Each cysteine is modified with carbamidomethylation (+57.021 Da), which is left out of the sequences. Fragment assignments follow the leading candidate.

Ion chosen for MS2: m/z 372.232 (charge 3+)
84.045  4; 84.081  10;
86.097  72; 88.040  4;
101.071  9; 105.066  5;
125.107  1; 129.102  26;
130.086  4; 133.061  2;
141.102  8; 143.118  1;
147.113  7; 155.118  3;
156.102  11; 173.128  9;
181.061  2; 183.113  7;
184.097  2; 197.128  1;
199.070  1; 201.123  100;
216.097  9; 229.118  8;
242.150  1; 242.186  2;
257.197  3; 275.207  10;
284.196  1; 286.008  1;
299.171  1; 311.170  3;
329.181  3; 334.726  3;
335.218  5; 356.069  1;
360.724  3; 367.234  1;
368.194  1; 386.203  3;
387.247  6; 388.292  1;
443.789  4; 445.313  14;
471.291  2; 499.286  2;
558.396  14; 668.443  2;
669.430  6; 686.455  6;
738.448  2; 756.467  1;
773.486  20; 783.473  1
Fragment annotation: 147.113 = y_1 +K, 275.207 = y_2 +K, 388.292 = y_3 +I, 445.313 = y_4 +G, 558.396 = y_5 +L, 686.455 = y_6 +Q, 773.486 = y_7 +S, 387.247 = y_7(2+), 443.789 = y_8(2+) +L, 229.118 = b_2 +DI, 129.102 = y_1-H2O, 130.086 = y_1-NH3, 257.197 = y_2-H2O, 669.430 = y_6-NH3, 335.218 = y_6-NH3(2+), 756.467 = y_7-NH3, 88.040 = a_1, 201.123 = a_2, 216.097 = SQ internal, 242.150 = QL internal, 242.186 = IK internal, 284.196 = LGI internal, 299.171 = QLG internal, 311.170 = LSQ-H2O internal, 329.181 = LSQ internal, 386.203 = SQLG internal, 84.045 = imm Q-NH3, 84.081 = imm K-NH3, 86.097 = imm L/I, 101.071 = imm Q
Proposed sequence: DILSQLGIKK, probability 0.99
PTMs: none
Calculated mass: 1113.6758 Da
Intensity explained: 83%
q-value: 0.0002
Observed mass: 1113.674 Da
Stretches of unproven order: D1-I2

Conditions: The protease here was trypsin.